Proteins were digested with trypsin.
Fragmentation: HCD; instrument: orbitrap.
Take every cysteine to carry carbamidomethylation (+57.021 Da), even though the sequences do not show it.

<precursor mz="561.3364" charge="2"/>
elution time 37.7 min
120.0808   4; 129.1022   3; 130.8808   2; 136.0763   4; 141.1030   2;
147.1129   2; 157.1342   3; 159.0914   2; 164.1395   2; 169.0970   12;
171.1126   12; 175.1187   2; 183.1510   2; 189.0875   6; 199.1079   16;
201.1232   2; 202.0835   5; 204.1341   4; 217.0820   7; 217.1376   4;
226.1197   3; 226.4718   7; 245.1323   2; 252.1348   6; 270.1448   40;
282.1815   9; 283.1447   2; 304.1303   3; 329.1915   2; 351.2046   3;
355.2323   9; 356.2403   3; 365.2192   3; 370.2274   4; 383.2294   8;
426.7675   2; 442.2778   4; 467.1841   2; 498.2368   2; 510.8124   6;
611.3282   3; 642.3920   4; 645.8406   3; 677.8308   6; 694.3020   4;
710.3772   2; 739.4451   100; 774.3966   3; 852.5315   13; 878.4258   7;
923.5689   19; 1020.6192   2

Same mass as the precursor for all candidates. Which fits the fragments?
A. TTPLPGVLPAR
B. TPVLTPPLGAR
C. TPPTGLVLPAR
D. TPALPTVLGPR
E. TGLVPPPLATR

Which one? D, TPALPTVLGPR. b and y ion matches: 3 for A, 5 for B, 5 for C, 14 for D and 3 for E.

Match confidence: 99%
Fragment ions:
739.4451 → y7
270.1448 → b3
923.5689 → y9
199.1079 → b2
852.5315 → y8
171.1126 → a2
169.0970 → int PA
282.1815 → int PAL
355.2323 → a4
383.2294 → b4
510.8124 → y10^2+
252.1348 → b3-H2O
370.2274 → y7^2+
442.2778 → y4
642.3920 → y6
365.2192 → b4-H2O
141.1030 → int PA-CO
426.7675 → y8^2+
329.1915 → y3
1020.6192 → y10
175.1187 → y1
201.1232 → int TV